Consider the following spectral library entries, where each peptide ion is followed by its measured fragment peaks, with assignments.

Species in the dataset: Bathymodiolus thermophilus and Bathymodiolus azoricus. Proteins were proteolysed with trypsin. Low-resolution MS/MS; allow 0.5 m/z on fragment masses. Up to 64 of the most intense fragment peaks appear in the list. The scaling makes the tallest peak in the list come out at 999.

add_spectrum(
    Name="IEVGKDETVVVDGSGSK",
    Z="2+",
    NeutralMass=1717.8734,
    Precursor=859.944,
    masses=[435.3,467.4,500.3,529.3,550.2,551.3,630.3,642.4,643.4,649.3,660.9,685.3,689.5,711.4,729.7,730.4,731.4,737.3,739.0,744.5,748.4,749.4,771.4,772.6,785.7,786.4,794.6,798.6,806.8,815.7,825.7,828.6,829.4,838.4,840.4,841.7,842.5,847.5,848.5,850.7,851.5,948.6,949.6,953.5,971.6,972.5,1016.3,1034.5,1042.7,1059.6,1070.5,1071.6,1077.6,1078.6,1169.6,1174.6,1192.5,1193.6,1267.8,1284.7,1285.6,1321.6,1377.7,1590.9],
    heights=[346,66,58,66,309,71,93,170,84,380,97,87,362,58,213,225,63,55,999,240,441,128,166,71,488,192,161,55,122,71,105,59,70,68,75,196,282,107,72,378,109,292,74,63,232,65,120,101,78,116,190,109,233,138,229,55,705,329,61,378,149,108,155,90],
    ann=["y5","","","","y6","y6 iso1","","b6","b6 iso1","y7","y13++","","y14++","","","","","","y15++","","y8","y8 iso1","b7","b7 iso1","","","y16-H2O++","","","","","","y9-H2O","","","","","y9","y9 iso1","prec-H2O++","","y10","y10 iso1","b9-H2O","b9","b9 iso1","","","","y11-H2O","b10","b10 iso1","y11","y11 iso1","b11","y12-H2O","y12","y12 iso1","b12-NH3","b12","b12 iso1","","y14",""]
)
Match probability: 99%

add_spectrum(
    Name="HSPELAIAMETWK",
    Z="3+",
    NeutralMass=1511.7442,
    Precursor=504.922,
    masses=[199.2,201.1,213.2,227.3,230.2,231.2,282.6,318.3,329.3,333.3,342.3,347.7,366.0,374.9,383.5,391.5,410.5,434.4,440.0,442.4,469.3,470.4,475.6,476.3,486.3,487.4,488.4,495.4,496.3,538.4,540.4,563.3,564.3,565.4,567.4,568.5,578.4,590.7,591.3,625.6,634.1,635.4,636.4,639.1,651.4,666.4,675.1,676.5,680.4,681.5,683.9,694.4,695.4,748.5,749.5,765.4,766.4,767.4,779.5,780.5,781.5,819.5,878.5,879.5],
    heights=[31,30,52,49,674,38,40,379,167,49,31,62,42,830,212,53,988,111,618,75,50,32,165,36,62,321,60,100,37,60,49,211,301,68,43,31,30,88,45,44,29,825,270,127,46,64,133,31,170,73,49,683,273,265,82,835,316,33,999,386,153,64,143,60],
    ann=["","","","","","","","b6++","","y2","","y5++","","b7++","y6++","","b8++","y3","y7++","","","","y8++ or b9++","","","","","","","","b10++","y4","b5","b5 iso1","","","","b11++","","","","b6","b6 iso1","","","","b12-H2O++","","","","b12++","y5","y5 iso1","b7","b7 iso1","y6","y6 iso1","","","","","b8","y7","y7 iso1"]
)
Match probability: 99%

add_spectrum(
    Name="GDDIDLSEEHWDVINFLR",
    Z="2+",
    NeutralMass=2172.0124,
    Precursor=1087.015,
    masses=[435.4,549.3,550.2,600.5,662.4,663.5,761.5,762.6,773.2,820.6,829.6,830.5,876.5,877.5,878.7,887.2,888.0,934.7,943.7,944.5,992.4,993.2,1001.2,1002.0,1047.7,1062.6,1063.6,1064.6,1068.9,1069.7,1070.6,1078.0,1078.7,1111.5,1112.5,1199.7,1200.6,1201.6,1269.6,1297.5,1298.7,1311.8,1328.8,1329.8,1330.8,1412.6,1413.6,1457.7,1458.8,1459.8,1511.7,1512.6,1513.6,1544.7,1545.8,1546.8,1624.8,1625.9,1657.9,1658.9,1738.7,1773.9,1886.0,1998.9],
    heights=[72,314,128,110,358,101,720,155,294,187,902,215,691,368,79,357,80,114,699,150,163,95,854,269,90,909,504,222,75,253,75,174,150,352,179,999,482,149,76,354,186,74,566,388,141,294,160,526,183,100,343,109,77,585,419,204,289,254,88,93,73,99,77,128],
    ann=["y3","y4","y4 iso1","y9++","y5","y5 iso1","y6","y6 iso1","y12++","y13-H2O++","y13++","","y7","y7 iso1","","y14++","","","y15++ or b16++","","","","y16++","","","y8","y8 iso1","","","","","prec-H2O++","","b10","b10 iso1","y9","y9 iso1","","a11","b11","b11 iso1","y10-NH3","y10","y10 iso1","","b12","b12 iso1","y11","y11 iso1","","b13","b13 iso1","","y12","y12 iso1","","b14","b14 iso1","y13","y13 iso1","b15","","y15","b17"]
)
Match probability: 99%

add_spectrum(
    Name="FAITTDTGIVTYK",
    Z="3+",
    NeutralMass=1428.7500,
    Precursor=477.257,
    masses=[191.1,213.2,215.2,219.2,221.1,255.9,297.6,332.4,340.7,362.9,375.8,376.5,391.4,395.1,403.5,411.3,412.5,418.7,433.6,434.4,439.9,441.1,443.4,448.6,451.7,454.1,454.8,456.8,458.4,459.3,460.4,461.3,462.6,465.4,467.8,469.3,510.3,541.2,550.1,560.9,579.5,588.4,597.3,598.0,606.6,614.5,623.4,624.4,632.8,642.1,649.8,680.6,684.7,692.4,726.3,727.5,738.5,740.8,750.6,789.4,807.5,808.5,839.7,920.6],
    heights=[78,75,81,182,65,150,81,91,179,75,146,101,208,277,72,208,78,68,117,78,111,107,374,221,250,78,117,111,199,387,557,241,127,241,104,195,999,153,101,150,107,104,677,156,81,101,98,179,257,104,104,150,94,88,143,94,179,68,78,238,257,68,78,78],
    ann=["","","","b2","","y4++","","b3","y6++","","b7++","","y7++","","","y3","y3 iso1","","","","","","","","","","","","","","","","","","","","y4 or b10++","","y10++","b11++","","","","","y11++","","y5","","","y12++","","y6","","","","","","","b7","b8-H2O","b8","b8 iso1","","b9"]
)
Match probability: 99%

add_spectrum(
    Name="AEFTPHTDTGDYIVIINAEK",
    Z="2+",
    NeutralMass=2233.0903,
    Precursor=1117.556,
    masses=[461.3,574.3,687.4,688.5,784.5,786.6,787.6,836.4,845.2,884.7,885.5,893.7,894.6,899.5,900.4,944.2,980.2,1000.4,1001.5,1008.7,1017.9,1062.7,1063.7,1064.8,1082.0,1083.0,1086.6,1090.9,1095.7,1096.7,1099.8,1100.6,1108.7,1172.5,1173.6,1234.7,1235.8,1335.8,1336.8,1337.9,1448.7,1449.7,1450.7,1451.9,1452.9,1533.9,1535.8,1547.8,1548.8,1549.9,1551.9,1553.0,1553.9,1660.9,1661.9,1662.9,1689.9,1757.5,1769.0,1774.0,1774.9,1786.0,1787.0,1788.1],
    heights=[93,150,182,77,47,112,46,85,229,361,73,999,306,168,79,147,78,98,53,124,236,152,70,55,52,55,50,55,111,48,262,203,169,111,77,114,116,242,151,53,147,111,173,117,50,72,45,196,143,54,164,177,91,162,183,85,58,46,55,174,117,179,192,72],
    ann=["y4","y5","y6","y6 iso1","b7","y7","y7 iso1","","y15++","y16-H2O++","","y16++","","b8 or y8","","y17++","b18++","b9","b9 iso1","y18-H2O++","y18++","y9","y9 iso1","","y19++","","","","","","","","prec-H2O++","b11","b11 iso1","y11","","y12","y12 iso1","","b13","b13 iso1","y13","y13 iso1","","y14-H2O","","b14","b14 iso1","","y14","y14 iso1","","b15","b15 iso1","","","","y16-NH3","b16","b16 iso1","y16","y16 iso1",""]
)
Match probability: 99%

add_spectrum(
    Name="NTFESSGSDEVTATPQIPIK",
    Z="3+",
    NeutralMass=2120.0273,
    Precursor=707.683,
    masses=[216.1,357.4,363.4,485.2,492.3,565.3,575.5,577.2,579.3,587.2,619.2,627.7,630.2,645.3,651.2,654.5,663.3,664.1,666.5,669.8,677.5,686.6,690.0,691.1,695.8,696.5,697.5,698.4,699.3,700.0,713.9,715.0,719.5,752.4,763.1,764.2,768.5,796.5,797.5,806.6,807.6,816.2,840.8,862.4,867.5,871.2,872.2,874.2,880.2,883.2,936.2,944.7,945.4,950.6,953.9,968.6,969.8,988.1,988.9,1045.8,1054.4,1138.5,1153.4,1154.5],
    heights=[32,47,24,34,36,27,24,39,39,31,69,94,96,30,25,117,34,60,25,45,33,49,147,70,999,340,28,31,80,38,245,62,52,27,59,25,58,183,67,132,32,32,39,32,82,297,31,38,31,331,28,412,175,26,52,50,53,104,42,26,25,27,66,43],
    ann=["b2","y3","","","b4","","","","b5","","","b12++","","","","b13-H2O++","b13++","","","","","","","","y6","","","","","y13++","b14++","","","","","","","y7","y7 iso1","y16-H2O++","","","","","y8","y17-H2O++ or y17-NH3++","","","","b17++","","y18-H2O++","","y9-H2O","","y9","","b19++","","","b10","","b11","b11 iso1"]
)
Match probability: 99%